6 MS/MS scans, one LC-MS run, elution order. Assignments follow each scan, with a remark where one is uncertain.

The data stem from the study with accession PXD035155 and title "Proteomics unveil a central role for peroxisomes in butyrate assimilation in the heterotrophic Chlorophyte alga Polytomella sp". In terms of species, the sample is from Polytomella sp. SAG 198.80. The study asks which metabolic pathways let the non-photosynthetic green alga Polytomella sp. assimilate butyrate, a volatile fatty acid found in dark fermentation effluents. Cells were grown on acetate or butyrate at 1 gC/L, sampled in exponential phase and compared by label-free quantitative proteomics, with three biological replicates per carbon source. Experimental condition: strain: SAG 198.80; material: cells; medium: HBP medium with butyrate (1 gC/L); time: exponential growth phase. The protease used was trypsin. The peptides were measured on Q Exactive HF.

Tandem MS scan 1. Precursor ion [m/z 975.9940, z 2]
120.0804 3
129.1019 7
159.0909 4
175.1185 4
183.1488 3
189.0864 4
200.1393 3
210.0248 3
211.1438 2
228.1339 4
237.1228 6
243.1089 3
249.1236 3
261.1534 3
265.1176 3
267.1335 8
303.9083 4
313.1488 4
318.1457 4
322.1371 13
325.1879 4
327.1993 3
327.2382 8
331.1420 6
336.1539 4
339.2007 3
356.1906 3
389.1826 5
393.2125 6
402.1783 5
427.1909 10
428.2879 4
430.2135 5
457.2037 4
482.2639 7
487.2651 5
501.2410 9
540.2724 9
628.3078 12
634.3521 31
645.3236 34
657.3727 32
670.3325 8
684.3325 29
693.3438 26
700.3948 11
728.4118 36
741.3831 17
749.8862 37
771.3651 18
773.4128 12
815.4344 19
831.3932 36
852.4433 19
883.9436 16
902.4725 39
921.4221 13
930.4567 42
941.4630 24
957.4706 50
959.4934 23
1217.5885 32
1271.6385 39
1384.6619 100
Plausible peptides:
#1 KVVC(+57.02)GLASSGPSQNLVSTF	0.99
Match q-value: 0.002
Protein: Uncharacterized protein (PPAR00522_LOCUS3193, A0A7S0UQX3)
Residues: 67-85
What each peak is: b13 (1271.64); b9 (902.47); b15++ (749.89); b7 (728.41); b6 (657.37); b14-H2O++ (684.33); b14++ (693.34); b10 (959.49); b8 (815.43); int(PSQN) (427.19); int(PSQNL) (540.27); b3 (327.24); y2 (267.13); int(C(+57.02)GL) (331.14); int(VC(+57.02)GL) (430.21); b4 (487.27); int(C(+57.02)GLA) (402.18); int(PSQ) (313.15); y3-H2O (336.15); y2-H2O (249.12); int(NLV) (327.20); int(QNL) (356.19); imm. F (120.08); b2-NH3 (211.14)

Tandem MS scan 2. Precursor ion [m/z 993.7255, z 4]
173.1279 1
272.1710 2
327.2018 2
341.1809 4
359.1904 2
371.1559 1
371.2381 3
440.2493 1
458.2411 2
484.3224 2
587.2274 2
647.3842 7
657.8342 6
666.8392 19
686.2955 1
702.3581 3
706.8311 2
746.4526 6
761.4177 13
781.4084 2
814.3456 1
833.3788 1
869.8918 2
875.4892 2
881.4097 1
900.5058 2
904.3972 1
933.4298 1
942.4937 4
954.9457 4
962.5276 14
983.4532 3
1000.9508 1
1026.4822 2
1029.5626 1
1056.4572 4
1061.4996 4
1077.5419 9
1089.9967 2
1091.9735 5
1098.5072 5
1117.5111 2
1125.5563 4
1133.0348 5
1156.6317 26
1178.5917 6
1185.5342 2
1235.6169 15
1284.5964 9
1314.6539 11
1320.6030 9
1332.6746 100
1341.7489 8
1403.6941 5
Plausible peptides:
#1 TVSAVPTKPEDLPNWNYDGSSTGQAPGTDSEVYLVPR and an aluminium ion in place of three protons (+23.958 Da), position not fixed by the fragments	0.40
What each peak is: y12 (1332.67); y12++ (666.84); y11 (1235.62); y8 (962.53); y12-H2O (1314.65); b25++ (1320.60); y9 (1077.54); y5 (647.38); y10 (1178.59); y6 (746.45); y12-H2O++ (657.83); y13 (1403.69); b4-H2O (341.18); b11 (1125.56); y3 (371.24); y13++ (702.36); y7 (875.49); b4 (359.19); y2 (272.17); int(PTK) (327.20); y4 (484.32); int(PGTDSE) (587.23); b5-H2O (440.25); int(PGTD) (371.16); a2 (173.13)

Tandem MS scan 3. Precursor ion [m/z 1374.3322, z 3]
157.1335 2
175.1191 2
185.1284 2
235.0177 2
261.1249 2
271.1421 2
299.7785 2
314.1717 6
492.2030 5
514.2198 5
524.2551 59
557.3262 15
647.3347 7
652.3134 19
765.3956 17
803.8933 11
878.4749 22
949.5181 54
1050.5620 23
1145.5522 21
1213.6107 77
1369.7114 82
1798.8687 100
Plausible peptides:
#1 ALEAFGVSDQEWGVNVQPYSGSPANFGVYTALLQPHDR picked at isotope +1	0.80
#2 ALEAFGVSDQEWGVN(+0.98)VQPYSGSPANFGVYTALLQPHDR	0.05
Deamidation and a 13C precursor both add about 1 Da.
What each peak is for the leading candidate: y12 (1369.71); y10 (1213.61); y4 (524.26); y8 (949.52); y9 (1050.56); y7 (878.47); y21++ (1145.55); y5 (652.31); y6 (765.40); b3 (314.17); int(PYSGS) (492.20); b2 (185.13); y1 (175.12); a2 (157.13)

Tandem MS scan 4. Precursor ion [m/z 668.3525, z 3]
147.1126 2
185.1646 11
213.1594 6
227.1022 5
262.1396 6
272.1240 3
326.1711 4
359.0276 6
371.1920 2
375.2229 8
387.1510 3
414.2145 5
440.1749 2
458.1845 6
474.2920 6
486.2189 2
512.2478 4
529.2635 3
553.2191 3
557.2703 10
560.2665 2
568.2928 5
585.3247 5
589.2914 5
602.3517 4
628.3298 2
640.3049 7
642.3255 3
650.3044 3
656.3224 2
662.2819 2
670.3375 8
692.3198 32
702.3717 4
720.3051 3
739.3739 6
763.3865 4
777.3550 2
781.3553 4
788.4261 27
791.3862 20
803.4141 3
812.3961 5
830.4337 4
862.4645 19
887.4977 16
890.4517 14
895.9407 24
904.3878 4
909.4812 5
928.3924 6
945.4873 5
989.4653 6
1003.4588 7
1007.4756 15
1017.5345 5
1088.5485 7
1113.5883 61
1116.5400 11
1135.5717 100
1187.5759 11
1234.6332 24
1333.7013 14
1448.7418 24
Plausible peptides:
#1 IVADGVDVVPEVWQVLDK and a sodium ion in place of a proton (+21.982 Da), position not fixed by the fragments	0.90
What each peak is: y9 (1135.57); y6 (788.43); y12 (1448.74); y10 (1234.63); y16++ (895.94); y7 (887.50); y11 (1333.70); a2 (185.16); b11 (1116.54); y3 (375.22); b7 (670.34); y4 (474.29); b2 (213.16); y2 (262.14); y9++ (568.29); y17++ (945.49); y5-NH3 (585.32); int(VWQ) (414.21); y5 (602.35); int(DGVD) (387.15); int(DGV) (272.12); int(GVDV) (371.19); y1 (147.11)

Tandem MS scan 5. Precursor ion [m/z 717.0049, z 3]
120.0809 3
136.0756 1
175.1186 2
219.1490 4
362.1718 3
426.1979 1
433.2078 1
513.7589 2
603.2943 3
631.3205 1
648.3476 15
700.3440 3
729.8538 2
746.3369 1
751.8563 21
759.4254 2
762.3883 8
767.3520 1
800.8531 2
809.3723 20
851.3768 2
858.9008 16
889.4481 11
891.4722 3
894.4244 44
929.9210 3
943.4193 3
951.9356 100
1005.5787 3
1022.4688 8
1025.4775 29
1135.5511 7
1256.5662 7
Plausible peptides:
#1 VFDAVDMTLLEMNPFTQR + a sodium ion in place of a proton (+21.982 Da) (site open)	0.90
Protein: ATP citrate synthase (PPAR00522_LOCUS18302, A0A6U0YAY1)
Residues: 198-215
What each peak is: y16++ (951.94); y15++ (894.42); y17++ (1025.48); y13++ (809.37); y14++ (858.90); y5 (648.35); y6 (762.39); y8 (1022.47); y9 (1135.55); b11 (1256.57); a2 (219.15); y16-NH3++ (943.42); b3 (362.17); imm. F (120.08); y13-NH3++ (800.85); y1 (175.12); y5-NH3 (631.32); b4 (433.21)

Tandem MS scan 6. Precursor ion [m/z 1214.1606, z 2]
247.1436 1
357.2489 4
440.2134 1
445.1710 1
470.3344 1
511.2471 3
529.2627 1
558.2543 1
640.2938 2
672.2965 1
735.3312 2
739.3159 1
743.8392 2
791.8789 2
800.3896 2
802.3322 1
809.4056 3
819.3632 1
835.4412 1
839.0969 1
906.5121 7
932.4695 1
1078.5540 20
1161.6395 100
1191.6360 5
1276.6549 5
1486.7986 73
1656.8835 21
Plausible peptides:
#1 QSLQAELGLPIDPSAPLFGFIGR picked at isotope +1	0.60
What each peak is: y11 (1161.64); y14 (1486.80); y16 (1656.88); y8 (906.51); y12 (1276.65); b8-H2O (809.41); b5-NH3 (511.25); b6-NH3 (640.29); b4-NH3 (440.21)